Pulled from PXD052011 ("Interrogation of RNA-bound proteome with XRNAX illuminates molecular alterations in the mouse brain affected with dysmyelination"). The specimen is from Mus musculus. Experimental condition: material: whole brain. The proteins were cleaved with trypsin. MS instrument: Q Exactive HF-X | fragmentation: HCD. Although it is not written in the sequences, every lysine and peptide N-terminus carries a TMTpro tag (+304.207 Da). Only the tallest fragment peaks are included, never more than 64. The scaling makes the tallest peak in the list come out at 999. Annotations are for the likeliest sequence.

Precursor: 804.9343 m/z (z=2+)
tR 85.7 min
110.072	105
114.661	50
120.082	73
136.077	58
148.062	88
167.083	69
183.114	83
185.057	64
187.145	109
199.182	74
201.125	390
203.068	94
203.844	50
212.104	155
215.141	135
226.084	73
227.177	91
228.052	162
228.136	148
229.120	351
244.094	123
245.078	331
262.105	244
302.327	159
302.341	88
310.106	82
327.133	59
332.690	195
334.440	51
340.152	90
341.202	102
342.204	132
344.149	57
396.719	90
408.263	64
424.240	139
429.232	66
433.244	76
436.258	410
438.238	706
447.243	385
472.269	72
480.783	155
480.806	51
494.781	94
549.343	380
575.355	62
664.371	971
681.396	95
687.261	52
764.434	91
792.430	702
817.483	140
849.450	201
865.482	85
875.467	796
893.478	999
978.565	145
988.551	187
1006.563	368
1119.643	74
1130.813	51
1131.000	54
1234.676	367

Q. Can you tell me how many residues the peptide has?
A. 11 residues long.

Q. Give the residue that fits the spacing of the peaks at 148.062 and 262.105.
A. The gap amounts to 114.043; the matching residue is asparagine (N) at residue mass 114.043.

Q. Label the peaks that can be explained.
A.
148.062  y(1) +E
262.105  y(2) +N
436.258  b(1) +M
549.343  b(2) +L
664.371  b(3) +D
792.430  b(4) +Q
893.478  b(5) +T
1006.563  b(6) +L
1119.643  b(7) +L
1234.676  b(8) +D
244.094  y(2)-H2O
245.078  y(2)-NH3
875.467  b(5)-H2O
988.551  b(6)-H2O
408.263  a(1)
764.434  a(4)
865.482  a(5)
978.565  a(6)
187.145  int. TL-CO
199.182  int. LL-CO
201.125  int. LD-CO
215.141  int. TL
227.177  int. LL
228.136  int. LN
229.120  int. LD
342.204  int. LLD

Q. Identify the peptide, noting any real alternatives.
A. MLDQTLLDLNE, 99%

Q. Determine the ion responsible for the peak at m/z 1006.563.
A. The ion observed at m/z 1006.563 is b(6). It represents the first 6 residues (MLDQTL), charge 1+.

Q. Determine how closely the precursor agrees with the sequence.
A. +8.7 ppm, based on a calculated m/z of 804.9273.

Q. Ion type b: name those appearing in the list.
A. b1, b2, b3, b4, b5, b6, b7 and b8.

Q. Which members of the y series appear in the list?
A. y1 and y2.